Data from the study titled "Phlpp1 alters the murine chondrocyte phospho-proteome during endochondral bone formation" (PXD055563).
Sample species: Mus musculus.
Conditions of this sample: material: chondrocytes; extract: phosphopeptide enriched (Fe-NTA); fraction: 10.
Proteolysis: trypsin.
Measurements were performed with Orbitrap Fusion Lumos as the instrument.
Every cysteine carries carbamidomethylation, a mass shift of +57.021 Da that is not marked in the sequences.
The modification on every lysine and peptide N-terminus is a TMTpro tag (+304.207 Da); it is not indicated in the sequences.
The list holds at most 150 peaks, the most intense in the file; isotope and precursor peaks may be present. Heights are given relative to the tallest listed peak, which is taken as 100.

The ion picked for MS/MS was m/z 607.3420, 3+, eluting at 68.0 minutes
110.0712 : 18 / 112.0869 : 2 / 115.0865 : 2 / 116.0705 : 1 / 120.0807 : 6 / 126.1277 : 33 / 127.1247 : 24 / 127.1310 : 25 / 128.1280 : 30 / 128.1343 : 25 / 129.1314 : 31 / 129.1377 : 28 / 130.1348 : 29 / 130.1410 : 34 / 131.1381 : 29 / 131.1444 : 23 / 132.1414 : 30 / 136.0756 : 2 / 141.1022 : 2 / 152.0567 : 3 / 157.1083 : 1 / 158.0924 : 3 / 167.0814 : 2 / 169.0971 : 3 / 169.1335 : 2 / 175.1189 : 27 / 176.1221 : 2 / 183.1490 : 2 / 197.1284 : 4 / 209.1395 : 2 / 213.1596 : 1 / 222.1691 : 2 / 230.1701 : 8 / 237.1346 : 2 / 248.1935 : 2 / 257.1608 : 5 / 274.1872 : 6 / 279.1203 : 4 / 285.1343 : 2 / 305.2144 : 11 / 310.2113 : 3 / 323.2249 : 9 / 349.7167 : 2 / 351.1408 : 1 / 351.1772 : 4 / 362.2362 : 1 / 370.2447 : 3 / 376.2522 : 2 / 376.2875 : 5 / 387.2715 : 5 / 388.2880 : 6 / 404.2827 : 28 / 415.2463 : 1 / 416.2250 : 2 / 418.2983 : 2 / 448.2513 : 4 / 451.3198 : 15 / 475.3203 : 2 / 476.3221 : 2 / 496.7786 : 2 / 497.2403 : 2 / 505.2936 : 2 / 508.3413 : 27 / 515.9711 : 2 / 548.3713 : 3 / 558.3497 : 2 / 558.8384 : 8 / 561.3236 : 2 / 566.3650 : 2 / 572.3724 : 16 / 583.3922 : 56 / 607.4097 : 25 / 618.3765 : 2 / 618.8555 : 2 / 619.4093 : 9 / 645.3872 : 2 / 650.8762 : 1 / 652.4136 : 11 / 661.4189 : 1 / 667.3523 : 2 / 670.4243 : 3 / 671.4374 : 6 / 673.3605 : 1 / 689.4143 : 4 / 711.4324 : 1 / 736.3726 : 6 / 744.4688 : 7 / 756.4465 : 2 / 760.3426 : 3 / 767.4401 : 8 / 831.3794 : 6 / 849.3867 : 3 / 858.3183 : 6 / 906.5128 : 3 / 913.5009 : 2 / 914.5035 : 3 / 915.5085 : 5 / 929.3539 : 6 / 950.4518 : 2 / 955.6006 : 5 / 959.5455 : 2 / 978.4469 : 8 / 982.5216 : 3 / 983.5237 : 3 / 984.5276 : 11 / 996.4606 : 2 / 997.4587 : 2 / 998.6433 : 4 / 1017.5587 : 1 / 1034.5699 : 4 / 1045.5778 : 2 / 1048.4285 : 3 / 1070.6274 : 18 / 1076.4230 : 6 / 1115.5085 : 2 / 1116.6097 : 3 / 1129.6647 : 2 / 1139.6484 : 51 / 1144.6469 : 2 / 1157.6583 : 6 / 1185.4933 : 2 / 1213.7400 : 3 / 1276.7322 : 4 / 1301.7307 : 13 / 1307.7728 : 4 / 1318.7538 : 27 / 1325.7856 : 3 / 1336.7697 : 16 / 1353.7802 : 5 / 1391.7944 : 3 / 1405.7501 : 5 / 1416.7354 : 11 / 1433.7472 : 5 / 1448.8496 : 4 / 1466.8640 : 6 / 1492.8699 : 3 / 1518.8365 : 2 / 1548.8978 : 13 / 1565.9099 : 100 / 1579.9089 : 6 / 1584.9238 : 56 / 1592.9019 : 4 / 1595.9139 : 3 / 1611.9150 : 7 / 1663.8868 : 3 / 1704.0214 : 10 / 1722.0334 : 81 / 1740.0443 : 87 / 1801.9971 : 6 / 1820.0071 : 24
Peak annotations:
- 175.1189: y1 +R
- 274.1872: y2 +V
- 387.2715: y3 +I
- 583.3922: y5 +PV
- 1416.7354: y12
- 404.2827: b1 +V
- 572.3724: b3 +PA
- 671.4374: b4 +V
- 955.6006: b6 +QR
- 1070.6274: b7 +D
- 1433.7472: b10 +S(+79.97)PV
- 157.1083: y1-H2O
- 158.0924: y1-NH3
- 257.1608: y2-NH3
- 370.2447: y3-NH3
- 566.3650: y5-NH3
- 652.4136: y6-H3PO4
- 767.4401: y7-H3PO4
- 1318.7538: y12-H3PO4
- 1139.6484: b8-H3PO4
- 618.8555: b9-H3PO4++
- 1448.8496: b11-H3PO4
- 376.2875: a1
- 1405.7501: a10
- 1820.0071: precursor
- 310.2113: int PVI
- 667.3523: int PAVQRD
- 112.0869: R-NH3 immonium
- 305.2144: cleaved tag
- 126.1277: tag reporter
- 127.1247: tag reporter
- 127.1310: tag reporter
- 128.1280: tag reporter
- 128.1343: tag reporter
- 129.1314: tag reporter
- 129.1377: tag reporter
- 130.1348: tag reporter
- 130.1410: tag reporter
- 131.1381: tag reporter
- 131.1444: tag reporter
- 132.1414: tag reporter
- 176.1221: y1 iso1
Best candidate: VPAVQRDS(+79.97)PVIVR
P(correct): 99%
Formula: C71[13C]7H136N21[15N]2O24P
Protein: Protein capicua homolog (Cic, Q924A2)
Taxon: Mus musculus